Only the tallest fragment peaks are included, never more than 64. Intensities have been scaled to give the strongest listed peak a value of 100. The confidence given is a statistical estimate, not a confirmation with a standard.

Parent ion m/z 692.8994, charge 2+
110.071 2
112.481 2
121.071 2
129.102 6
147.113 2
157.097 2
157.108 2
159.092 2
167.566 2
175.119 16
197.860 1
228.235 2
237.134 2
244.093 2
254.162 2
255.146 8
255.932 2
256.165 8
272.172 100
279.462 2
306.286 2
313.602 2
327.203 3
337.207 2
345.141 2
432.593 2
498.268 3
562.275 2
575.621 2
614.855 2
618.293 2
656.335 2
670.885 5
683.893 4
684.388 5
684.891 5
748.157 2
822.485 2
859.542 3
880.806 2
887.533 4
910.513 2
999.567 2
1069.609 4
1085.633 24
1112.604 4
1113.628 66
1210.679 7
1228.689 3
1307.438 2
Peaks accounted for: none
Putative peptide: no confident match
Observed mass: 1383.784 Da

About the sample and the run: The peptides come from proteins digested with trypsin. Measurements were performed with Q Exactive as the instrument.